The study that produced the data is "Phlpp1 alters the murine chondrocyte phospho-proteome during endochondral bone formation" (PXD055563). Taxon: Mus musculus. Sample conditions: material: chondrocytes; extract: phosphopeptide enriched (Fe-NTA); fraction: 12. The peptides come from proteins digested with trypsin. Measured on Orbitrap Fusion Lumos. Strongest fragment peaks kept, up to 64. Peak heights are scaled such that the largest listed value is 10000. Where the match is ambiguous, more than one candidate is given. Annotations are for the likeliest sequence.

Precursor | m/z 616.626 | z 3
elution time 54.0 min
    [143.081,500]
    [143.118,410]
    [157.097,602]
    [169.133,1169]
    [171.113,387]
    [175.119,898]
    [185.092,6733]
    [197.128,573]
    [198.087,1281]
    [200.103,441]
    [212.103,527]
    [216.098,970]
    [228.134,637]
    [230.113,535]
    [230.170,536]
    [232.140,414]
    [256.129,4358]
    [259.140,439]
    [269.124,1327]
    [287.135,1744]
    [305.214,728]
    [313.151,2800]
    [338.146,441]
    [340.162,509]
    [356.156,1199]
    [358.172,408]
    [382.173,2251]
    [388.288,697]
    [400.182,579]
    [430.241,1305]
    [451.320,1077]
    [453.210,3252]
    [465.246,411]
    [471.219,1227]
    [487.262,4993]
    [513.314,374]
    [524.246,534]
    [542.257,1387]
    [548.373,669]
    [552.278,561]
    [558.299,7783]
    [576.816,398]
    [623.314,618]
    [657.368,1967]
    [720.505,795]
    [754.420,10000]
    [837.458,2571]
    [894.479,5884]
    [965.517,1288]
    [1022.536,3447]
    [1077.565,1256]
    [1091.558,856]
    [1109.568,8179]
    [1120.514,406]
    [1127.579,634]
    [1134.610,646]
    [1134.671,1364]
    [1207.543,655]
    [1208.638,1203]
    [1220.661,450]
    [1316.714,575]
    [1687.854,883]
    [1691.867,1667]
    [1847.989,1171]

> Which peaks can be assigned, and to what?
754.42 y8, 1109.57 y13-H3PO4, 558.30 y6, 185.09 b2, 894.48 y10-H3PO4, 487.26 y5, 256.13 b3, 1022.54 y12-H3PO4, 453.21 b6-H2O, 313.15 b4, 837.46 y9-H3PO4, 382.17 b5-H2O, 657.37 y7, 287.14 AAGS internal, 542.26 b7, 430.24 y4, 965.52 y11-H3PO4, 198.09 AGS-H2O internal, 471.22 b6, 1208.64 y14-H3PO4, 169.13 PV-CO internal, 216.10 AGS internal, 175.12 y1, 1207.54 y13, 228.13 a3, 623.31 b8-H2O, 157.10 a2, 400.18 b5, 197.13 PV internal, 230.11 SAA internal, 524.25 b7-H2O, 212.10 SAA-H2O internal, 143.08 AA internal, 200.10 AAG internal, 232.14 y2, 143.12 AV-CO internal, 1120.51 y12, 171.11 AV internal

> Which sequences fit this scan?
1. (ac)-AAAGSAAVSGAGT(ph)PVAGPTGR (near certain, 99%)

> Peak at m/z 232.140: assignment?
The peak at m/z 232.140 is y2: the last 2 residues (GR), charge 1+.

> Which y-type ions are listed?
y1, y2, y4, y5, y6, y7, y8, y12 and y13.

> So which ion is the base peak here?
It is y8 at m/z 754.420: the last 8 residues (PVAGPTGR), charge 1+.

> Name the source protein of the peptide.
SNARE-associated protein Snapin (Snapin, Q9Z266), residues 2 to 22.